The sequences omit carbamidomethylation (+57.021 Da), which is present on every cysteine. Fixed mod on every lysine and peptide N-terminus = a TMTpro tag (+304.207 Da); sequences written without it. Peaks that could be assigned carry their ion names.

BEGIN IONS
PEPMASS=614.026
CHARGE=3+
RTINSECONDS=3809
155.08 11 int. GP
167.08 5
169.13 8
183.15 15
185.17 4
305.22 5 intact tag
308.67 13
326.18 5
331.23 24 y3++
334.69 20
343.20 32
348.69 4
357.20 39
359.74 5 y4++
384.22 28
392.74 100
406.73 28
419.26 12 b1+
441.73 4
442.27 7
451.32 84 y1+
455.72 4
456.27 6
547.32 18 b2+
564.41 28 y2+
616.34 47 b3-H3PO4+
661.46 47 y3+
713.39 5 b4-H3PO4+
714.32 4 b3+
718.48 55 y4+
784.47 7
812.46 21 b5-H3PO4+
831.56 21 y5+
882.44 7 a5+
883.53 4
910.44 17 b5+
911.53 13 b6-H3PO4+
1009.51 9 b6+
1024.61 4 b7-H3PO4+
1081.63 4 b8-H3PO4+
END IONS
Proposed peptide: NQS(+79.97)PVVLGPIK - 99%
Modifications: phosphorylation on S3
Calculated mass: 1839.0516 Da
Matched intensity: 57%
Cleavages seen: 9 of 10
Protein match: Microtubule-associated protein 6 (Map6, Q7TSJ2)
Taxon: Mus musculus
Neutral mass: 1839.056 Da

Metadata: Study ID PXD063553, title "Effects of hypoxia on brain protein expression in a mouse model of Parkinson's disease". Sample organism: Mus musculus. Sample conditions: strain: C57BL/6J; material: substantia nigra; extract: phosphopeptide enrichment (Fe-NTA); method: TMTpro multiplex, Orbitrap LC-MS/MS; mixed conditions: alpha-synuclein monomer or preformed fibril injection, normoxia (21% oxygen) or hypoxia (11% oxygen). The protease here was trypsin. Note that fragmentation was by HCD.